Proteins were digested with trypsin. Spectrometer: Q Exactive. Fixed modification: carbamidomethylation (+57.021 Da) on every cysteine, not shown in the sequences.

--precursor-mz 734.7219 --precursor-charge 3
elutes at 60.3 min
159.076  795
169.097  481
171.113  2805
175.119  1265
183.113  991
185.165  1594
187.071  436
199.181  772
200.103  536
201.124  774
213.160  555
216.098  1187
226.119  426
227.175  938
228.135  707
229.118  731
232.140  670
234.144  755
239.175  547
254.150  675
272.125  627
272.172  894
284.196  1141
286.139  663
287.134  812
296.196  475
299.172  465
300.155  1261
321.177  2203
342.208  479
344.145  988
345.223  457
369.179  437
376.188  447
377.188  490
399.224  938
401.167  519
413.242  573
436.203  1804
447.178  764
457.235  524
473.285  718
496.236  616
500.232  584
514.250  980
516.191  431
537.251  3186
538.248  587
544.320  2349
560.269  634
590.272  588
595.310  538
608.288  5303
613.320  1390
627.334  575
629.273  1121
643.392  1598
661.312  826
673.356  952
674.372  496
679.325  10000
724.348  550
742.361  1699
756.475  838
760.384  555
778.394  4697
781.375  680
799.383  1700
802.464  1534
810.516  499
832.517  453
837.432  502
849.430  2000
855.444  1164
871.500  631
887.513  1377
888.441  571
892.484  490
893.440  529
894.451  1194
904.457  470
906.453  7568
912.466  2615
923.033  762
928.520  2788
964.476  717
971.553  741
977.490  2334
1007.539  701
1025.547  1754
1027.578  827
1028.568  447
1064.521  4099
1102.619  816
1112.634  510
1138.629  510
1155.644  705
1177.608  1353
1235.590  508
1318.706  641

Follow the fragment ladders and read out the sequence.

The precursor ion (m/z 734.7219, charge 3+) has a neutral mass of 2201.144 Da.

Starting from water plus a proton (19.018), the y series reads from the C-terminus:
y2 234.144: +215.126 = a gap that fits K + S (order open)
y3 321.177: +87.033 = S
y4 436.203: +115.026 = D
y5 537.251: +101.048 = T
y6 608.288: +71.037 = A
y7 679.325: +71.037 = A
y8 778.394: +99.069 = V
y9 849.430: +71.036 = A
y10 906.453: +57.023 = G
y11 977.490: +71.037 = A
y12 1064.521: +87.031 = S
y13 1177.608: +113.087 = L/I
MH+ minus the last y ion: 1024.54 = a stretch that the mass alone does not identify

b ladder, read from the N-terminal end, beginning with a proton (1.007):
b2 171.113: +170.106 = a gap that fits A + V, or G + L/I (order open)
b3 284.196: +113.083 = L/I
b4 399.224: +115.028 = D
b5 514.250: +115.026 = D
b6 613.320: +99.070 = V
b? 799.383: +186.063 = a gap that fits W, or A + D, or E + G (order open)
b? 912.466: +113.083 = L/I
b? 1025.547: +113.081 = L/I
b? 1138.629: +113.082 = L/I

So far the sequence reads <170.106>LDDV<186.063>LLLSAGAVAATDS<215.126>, with masses in place of the unread parts. I and L are not distinguished.

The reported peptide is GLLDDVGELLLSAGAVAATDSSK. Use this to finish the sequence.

The gap of 170.106 is GL, calculated 170.106.
The gap of 186.063 is GE, calculated 186.064.
The gap of 215.126 is SK, calculated 215.127.
Total: 2201.143 Da calculated, 2201.144 Da from the precursor.

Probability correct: 98%
Annotated peaks:
ion	m/z
SA internal	159.08
b2	171.11
LS-H2O internal	183.11
GE internal	187.07
LL-CO internal	199.18
AGA internal	200.10
LS internal	201.12
SAG internal	216.10
LL internal	227.18
GAV internal	228.14
LD internal	229.12
y2	234.14
DVG internal	272.13
b3	284.20
VGE internal	286.14
SAGA internal	287.13
AGAV internal	299.17
GEL internal	300.16
y3	321.18
LDD internal	344.15
b4	399.22
DVGE internal	401.17
GELL internal	413.24
y4	436.20
b5-H2O	496.24
b5	514.25
y5	537.25
y6-H2O	590.27
b6-H2O	595.31
y6	608.29
b6	613.32
y7-H2O	661.31
y7	679.33
y8-H2O	760.38
y8	778.39
b8-H2O	781.38
b8	799.38
y9	849.43
y10-H2O	888.44
b9-H2O	894.45
y10	906.45
b9	912.47
y11	977.49
b10-H2O	1007.54
b10	1025.55
y12	1064.52
b11	1138.63
y13	1177.61